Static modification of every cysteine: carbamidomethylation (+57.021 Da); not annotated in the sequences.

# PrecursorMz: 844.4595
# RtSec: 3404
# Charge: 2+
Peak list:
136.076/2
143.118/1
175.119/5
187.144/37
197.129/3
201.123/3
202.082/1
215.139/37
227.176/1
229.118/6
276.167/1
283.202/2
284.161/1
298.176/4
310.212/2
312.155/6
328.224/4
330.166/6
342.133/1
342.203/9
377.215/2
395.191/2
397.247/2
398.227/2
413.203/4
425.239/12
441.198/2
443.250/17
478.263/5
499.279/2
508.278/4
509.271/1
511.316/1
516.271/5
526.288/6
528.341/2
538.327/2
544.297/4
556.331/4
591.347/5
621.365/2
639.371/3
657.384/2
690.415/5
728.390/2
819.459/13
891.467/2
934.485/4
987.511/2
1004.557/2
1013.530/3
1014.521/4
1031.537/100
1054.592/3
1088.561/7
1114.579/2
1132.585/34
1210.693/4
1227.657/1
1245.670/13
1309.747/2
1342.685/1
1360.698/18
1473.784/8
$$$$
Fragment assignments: 175.12 = y1+ +R, 276.17 = y2+ +T, 377.22 = y3+ +T, 478.26 = y4+ +T, 591.35 = y5+ +L, 690.42 = y6+ +V, 819.46 = y7+ +E, 934.49 = y8+ +D, 1031.54 = y9+ +P, 516.27 = y9++, 1132.59 = y10+ +T, 1245.67 = y11+ +L, 1360.70 = y12+ +D, 1473.78 = y13+ +L, 215.14 = b2+ +TL, 328.22 = b3+ +L, 443.25 = b4+ +D, 556.33 = b5+ +L, 657.38 = b6+ +T, 1013.53 = y9-H2O+, 1114.58 = y10-H2O+, 1227.66 = y11-H2O+, 1342.69 = y12-H2O+, 728.39 = y13-H2O++, 197.13 = b2-H2O+, 310.21 = b3-H2O+, 425.24 = b4-H2O+, 538.33 = b5-H2O+, 639.37 = b6-H2O+, 187.14 = a2+, 528.34 = a5+, 201.12 = LD-CO internal, 227.18 = LL internal, 229.12 = LD internal, 312.16 = DLT-H2O internal, 330.17 = DLT internal, 342.20 = LLD internal, 441.20 = PDEV internal
Ranking:
- TLLDLTPDEVLTTTR	99%
Precursor error: +0.3 ppm | Matched intensity: 85% | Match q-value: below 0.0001 | Protein: Oxidoreductase (FRAAL6601, Q0RBG2) | Location: 2-16 | Species: Frankia alni

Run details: The biological material was derived from Frankia alni ACN14a. Sample conditions: strain: ACN14a. Digestion: trypsin. Source instrument: Q Exactive.